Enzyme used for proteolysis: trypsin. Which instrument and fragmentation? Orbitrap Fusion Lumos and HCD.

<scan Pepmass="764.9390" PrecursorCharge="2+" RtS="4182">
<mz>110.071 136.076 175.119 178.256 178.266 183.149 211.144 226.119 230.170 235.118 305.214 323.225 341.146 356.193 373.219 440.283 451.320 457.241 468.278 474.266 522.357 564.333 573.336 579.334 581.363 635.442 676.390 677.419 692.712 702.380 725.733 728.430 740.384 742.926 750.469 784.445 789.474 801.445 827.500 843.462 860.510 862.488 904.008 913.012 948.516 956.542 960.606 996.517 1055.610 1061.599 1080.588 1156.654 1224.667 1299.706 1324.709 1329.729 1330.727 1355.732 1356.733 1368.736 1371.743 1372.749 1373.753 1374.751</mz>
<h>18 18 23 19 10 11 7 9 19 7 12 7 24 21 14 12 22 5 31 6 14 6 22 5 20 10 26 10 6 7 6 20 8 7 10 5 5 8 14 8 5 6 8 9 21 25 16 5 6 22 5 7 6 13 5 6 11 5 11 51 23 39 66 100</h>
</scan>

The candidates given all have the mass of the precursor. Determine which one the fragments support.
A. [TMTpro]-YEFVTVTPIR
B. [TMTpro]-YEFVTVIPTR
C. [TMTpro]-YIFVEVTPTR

Answer: C
Matches among the b and y ions: 4 for A, 6 for B and 15 for C.

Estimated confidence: very high, 99%
Peak assignments:
175.119,y1
373.219,y3
474.266,y4
573.336,y5
702.380,y6
801.445,y7
948.516,y8
1061.599,y9
468.278,b1
581.363,b2
728.430,b3
827.500,b4
956.542,b5
1055.610,b6
1156.654,b7
356.193,y3-NH3
457.241,y4-NH3
440.283,a1
136.076,imm Y
305.214,intact tag